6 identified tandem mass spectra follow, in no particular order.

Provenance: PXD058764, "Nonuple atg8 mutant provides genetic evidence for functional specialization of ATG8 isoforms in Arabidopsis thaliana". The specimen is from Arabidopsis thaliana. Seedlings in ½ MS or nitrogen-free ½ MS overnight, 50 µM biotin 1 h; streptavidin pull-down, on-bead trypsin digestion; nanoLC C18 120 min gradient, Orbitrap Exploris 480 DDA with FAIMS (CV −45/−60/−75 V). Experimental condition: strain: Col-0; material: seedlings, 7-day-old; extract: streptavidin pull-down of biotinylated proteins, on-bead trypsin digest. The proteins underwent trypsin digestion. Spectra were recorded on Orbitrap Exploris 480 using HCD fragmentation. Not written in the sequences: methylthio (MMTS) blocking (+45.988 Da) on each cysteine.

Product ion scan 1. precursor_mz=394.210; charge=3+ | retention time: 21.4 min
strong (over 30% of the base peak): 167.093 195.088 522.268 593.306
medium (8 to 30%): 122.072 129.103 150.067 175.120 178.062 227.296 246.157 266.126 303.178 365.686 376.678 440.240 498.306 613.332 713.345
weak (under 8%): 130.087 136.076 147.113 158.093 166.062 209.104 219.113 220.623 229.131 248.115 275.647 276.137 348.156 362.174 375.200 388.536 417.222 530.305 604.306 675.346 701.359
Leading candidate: RIIDDQHQR [0.90]
Mods: none
Chemical formula: C48H81N19O16
Cleavages seen: 5 of 8
Observed mass: 1179.608 Da
Annotation: y1 (175.120) | b5 (613.332) | b4 (498.306) | y2 (303.178) | y3 (440.240) | y4-NH3++ (276.137) | y1-NH3 (158.093) | precursor-NH3+++ (388.536) | y3++ (220.623)

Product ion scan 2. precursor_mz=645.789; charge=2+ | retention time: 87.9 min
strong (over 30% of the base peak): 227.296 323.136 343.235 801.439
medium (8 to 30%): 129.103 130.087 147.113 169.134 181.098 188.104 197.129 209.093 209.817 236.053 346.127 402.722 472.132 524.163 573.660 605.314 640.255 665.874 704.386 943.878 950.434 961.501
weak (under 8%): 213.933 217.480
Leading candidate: EPNCPVCIPVK [0.99]
Mods: only the fixed ones
Chemical formula: C54H91N13O15S4
Cleavages seen: 6 of 10
Observed mass: 1289.563 Da
Annotation: y3 (343.235) | b3-H2O (323.136) | y7 (801.439) | y1 (147.113) | int(CPV) (346.127) | y5 (605.314) | int(PV-CO) (169.134) | y1-H2O (129.103) | b2-H2O (209.093) | y1-NH3 (130.087) | b4-H2O (472.132) | y6 (704.386) | int(PV) (197.129) | y8 (950.434)

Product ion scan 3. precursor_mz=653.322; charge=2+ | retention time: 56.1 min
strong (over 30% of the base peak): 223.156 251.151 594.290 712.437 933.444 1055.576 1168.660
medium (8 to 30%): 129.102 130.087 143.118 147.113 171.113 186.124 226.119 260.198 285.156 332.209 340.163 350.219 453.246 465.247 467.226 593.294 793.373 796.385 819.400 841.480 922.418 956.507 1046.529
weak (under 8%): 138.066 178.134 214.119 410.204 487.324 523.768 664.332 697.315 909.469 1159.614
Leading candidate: AVNVEEAPSDFK [0.99]
Mods: none
Chemical formula: C57H88N14O21
Cleavages seen: 7 of 11
Observed mass: 1304.629 Da
Annotation: y1 (147.113) | y8 (922.418) | y5 (593.294) | b3 (285.156) | a2 (143.118) | y1-H2O (129.102) | y1-NH3 (130.087) | b2 (171.113) | y7 (793.373) | y6 (664.332)

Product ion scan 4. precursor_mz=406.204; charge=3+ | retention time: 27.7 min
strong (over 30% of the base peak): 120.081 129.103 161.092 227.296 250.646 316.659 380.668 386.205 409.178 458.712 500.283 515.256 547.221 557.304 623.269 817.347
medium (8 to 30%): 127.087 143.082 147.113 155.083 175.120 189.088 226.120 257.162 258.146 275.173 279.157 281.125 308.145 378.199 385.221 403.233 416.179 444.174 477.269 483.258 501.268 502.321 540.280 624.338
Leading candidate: MKDDGLGPQQK [0.99]
Mods: none
Chemical formula: C50H85N15O18S
Cleavages seen: 6 of 10
Observed mass: 1215.590 Da
Annotation: y5 (557.304) | y4 (500.283) | y1-H2O (129.103) | y4++ (250.646) | y3-NH3 (386.205) | b5 (547.221) | y5++ (279.157) | y1 (147.113) | y2 (275.173) | y3-H2O (385.221) | y4-NH3 (483.258) | y2-NH3 (258.146) | y2-H2O (257.162) | int(KDDG) (416.179) | y5-NH3 (540.280) | y3 (403.233)

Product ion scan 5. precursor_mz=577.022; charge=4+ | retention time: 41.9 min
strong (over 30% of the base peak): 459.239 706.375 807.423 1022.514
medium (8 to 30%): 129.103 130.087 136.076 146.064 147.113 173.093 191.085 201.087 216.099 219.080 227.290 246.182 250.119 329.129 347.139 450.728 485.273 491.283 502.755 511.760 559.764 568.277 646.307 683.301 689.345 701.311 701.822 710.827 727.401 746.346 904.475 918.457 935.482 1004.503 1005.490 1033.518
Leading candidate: EKNEAELAEEEETNKGEEVK [0.90]
Mods: none
Chemical formula: C94H153N25O42
Cleavages seen: 8 of 19
Observed mass: 2304.059 Da
Annotation: y1 (147.113) | y13++ (746.346) | y12++ (710.827) | y1-H2O (129.103) | y2 (246.182) | b6 (701.311) | y1-NH3 (130.087) | y12-H2O++ (701.822) | y11++ (646.307) | y8 (904.475) | y9 (1033.518)

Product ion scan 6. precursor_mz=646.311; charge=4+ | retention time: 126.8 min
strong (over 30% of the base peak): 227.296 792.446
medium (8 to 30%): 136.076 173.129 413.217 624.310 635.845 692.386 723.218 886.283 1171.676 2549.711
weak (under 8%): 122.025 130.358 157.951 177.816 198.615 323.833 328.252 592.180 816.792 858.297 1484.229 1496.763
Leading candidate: MPCTEDYLSLILNRLCVLHEK [0.90]
Mods: only the fixed ones
Chemical formula: C111H184N28O32S5
Cleavages seen: 6 of 20
Observed mass: 2581.215 Da
Annotation: y13++ (792.446) | y11++ (692.386) | y10++ (635.845) | immonium Y (136.076) | b6 (723.218) | b7 (886.283) | y3 (413.217) | int(PCTED) (592.180)